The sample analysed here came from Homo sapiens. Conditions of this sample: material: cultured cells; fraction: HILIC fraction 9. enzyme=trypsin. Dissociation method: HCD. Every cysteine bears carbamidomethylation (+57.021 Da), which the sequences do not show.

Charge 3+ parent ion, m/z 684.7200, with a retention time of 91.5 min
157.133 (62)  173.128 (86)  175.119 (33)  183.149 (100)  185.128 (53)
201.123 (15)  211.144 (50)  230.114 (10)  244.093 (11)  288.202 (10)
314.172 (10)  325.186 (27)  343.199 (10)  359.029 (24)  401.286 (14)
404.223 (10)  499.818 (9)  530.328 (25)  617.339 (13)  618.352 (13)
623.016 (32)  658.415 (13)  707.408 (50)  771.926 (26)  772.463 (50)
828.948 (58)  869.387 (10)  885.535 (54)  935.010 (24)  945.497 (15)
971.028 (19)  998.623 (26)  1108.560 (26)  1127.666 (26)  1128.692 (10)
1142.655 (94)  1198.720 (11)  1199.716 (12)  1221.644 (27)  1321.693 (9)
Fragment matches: a2 (157.133), y1 (175.119), PL-28 internal (183.149), b2 (185.128), PL internal (211.144), GTA internal (230.114), NE internal (244.093), y2 (288.202), AEL internal (314.172), PLN internal (325.186), y3 (401.286), y8^2+ (499.818), y4 (530.328), y17^3+ (623.016), y5 (658.415), y13^2+ (707.408), y14^2+ (771.926), y6 (772.463), y15^2+ (828.948), y7 (885.535), y8 (998.623), y9 (1127.666), y10 (1198.720), y10 isotope (1199.716)
Suggested sequence: LAPLNEGGTAELLNKEILR via the M+1 peak
Reliability: 0.90
Modified residues: none; Molecular formula: C90H155N25O29; Monoisotopic mass: 2050.1423 Da; Species: Homo sapiens